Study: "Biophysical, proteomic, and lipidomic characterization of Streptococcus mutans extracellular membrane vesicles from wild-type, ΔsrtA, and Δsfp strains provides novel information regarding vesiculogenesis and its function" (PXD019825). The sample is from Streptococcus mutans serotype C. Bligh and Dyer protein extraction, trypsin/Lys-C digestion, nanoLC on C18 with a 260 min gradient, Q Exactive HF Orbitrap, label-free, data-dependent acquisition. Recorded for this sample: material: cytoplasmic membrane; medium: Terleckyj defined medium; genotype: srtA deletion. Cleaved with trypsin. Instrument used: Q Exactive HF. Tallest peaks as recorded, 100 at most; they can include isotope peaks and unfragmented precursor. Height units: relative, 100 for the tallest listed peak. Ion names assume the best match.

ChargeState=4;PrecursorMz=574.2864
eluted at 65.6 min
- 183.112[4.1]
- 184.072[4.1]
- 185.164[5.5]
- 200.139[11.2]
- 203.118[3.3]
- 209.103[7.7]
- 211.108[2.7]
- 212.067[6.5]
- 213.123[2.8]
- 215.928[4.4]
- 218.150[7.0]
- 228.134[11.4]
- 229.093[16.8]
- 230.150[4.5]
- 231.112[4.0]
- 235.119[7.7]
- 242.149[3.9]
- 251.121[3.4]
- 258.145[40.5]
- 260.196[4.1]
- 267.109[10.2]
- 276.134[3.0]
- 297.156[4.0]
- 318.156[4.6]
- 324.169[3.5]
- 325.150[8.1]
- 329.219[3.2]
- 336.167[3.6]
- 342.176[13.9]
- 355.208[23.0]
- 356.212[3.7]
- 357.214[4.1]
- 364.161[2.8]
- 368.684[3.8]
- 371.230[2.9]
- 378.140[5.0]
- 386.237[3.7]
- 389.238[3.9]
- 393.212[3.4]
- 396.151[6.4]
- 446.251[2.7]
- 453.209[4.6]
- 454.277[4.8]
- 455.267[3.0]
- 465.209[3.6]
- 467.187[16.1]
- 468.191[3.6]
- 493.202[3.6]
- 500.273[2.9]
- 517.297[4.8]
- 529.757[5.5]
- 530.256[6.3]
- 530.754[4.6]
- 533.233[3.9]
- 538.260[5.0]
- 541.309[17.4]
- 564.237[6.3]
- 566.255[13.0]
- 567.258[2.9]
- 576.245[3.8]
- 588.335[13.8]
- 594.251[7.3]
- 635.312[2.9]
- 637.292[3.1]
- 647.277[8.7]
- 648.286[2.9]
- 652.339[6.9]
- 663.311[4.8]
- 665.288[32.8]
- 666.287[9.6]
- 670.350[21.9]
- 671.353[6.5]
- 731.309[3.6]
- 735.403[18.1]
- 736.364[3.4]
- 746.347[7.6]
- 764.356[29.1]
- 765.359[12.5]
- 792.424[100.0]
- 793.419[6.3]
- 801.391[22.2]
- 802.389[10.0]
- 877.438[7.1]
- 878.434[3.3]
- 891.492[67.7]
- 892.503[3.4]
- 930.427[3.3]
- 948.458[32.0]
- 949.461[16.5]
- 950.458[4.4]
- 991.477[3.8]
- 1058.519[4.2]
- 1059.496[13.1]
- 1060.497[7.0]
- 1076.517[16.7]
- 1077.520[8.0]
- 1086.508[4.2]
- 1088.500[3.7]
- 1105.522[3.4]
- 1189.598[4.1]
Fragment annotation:
m/z 218.150: y2 +AK
m/z 355.208: y3 +H
m/z 454.277: y4 +V
m/z 541.309: y5 +S
m/z 670.350: y6 +E
m/z 801.391: y7 +M
m/z 948.458: y8 +F
m/z 1076.517: y9 +Q
m/z 1189.598: y10 +I
m/z 336.167: b3 +TPH
m/z 465.209: b4 +E
m/z 594.251: b5 +E
m/z 665.288: b6 +A
m/z 764.356: b7 +V
m/z 877.438: b8 +L
m/z 991.477: b9 +N
m/z 1105.522: b10 +N
m/z 200.139: y2-H2O
m/z 652.339: y6-H2O
m/z 1059.496: y9-NH3
m/z 529.757: y9-H2O^2
m/z 318.156: b3-H2O
m/z 576.245: b5-H2O
m/z 647.277: b6-H2O
m/z 746.347: b7-H2O
m/z 1088.500: b10-NH3
m/z 566.255: a5
m/z 637.292: a6
m/z 736.364: a7
m/z 342.176: internal-LNN
m/z 364.161: internal-PHE
m/z 378.140: internal-HEE-H2O
m/z 396.151: internal-HEE
m/z 453.209: internal-ESVH
m/z 467.187: internal-HEEA
m/z 493.202: internal-PHEE
m/z 564.237: internal-PHEEA
m/z 663.311: internal-PHEEAV
m/z 356.212: y3 13C
m/z 468.191: internal-HEEA 13C
m/z 530.256: y9-H2O^2 13C
m/z 530.754: y9-H2O^2 13C2
m/z 567.258: a5 13C
m/z 648.286: b6-H2O 13C
m/z 666.287: b6 13C
m/z 671.353: y6 13C
m/z 765.359: b7 13C
m/z 802.389: y7 13C
m/z 878.434: b8 13C
m/z 949.461: y8 13C
m/z 950.458: y8 13C2
m/z 1060.497: y9-NH3 13C
m/z 1077.520: y9 13C
Best match: TPHEEAVLNNIQFMESVHAK [very high, 99%]
Calculated monoisotopic mass: 2293.1161 Da | Precursor error: +0.2 ppm | Intensity explained: 53% | Backbone bonds with an ion: 16 of 19 | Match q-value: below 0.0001 | Taxon: Streptococcus mutans | Order not shown by the fragments: T1-H3, A19-K20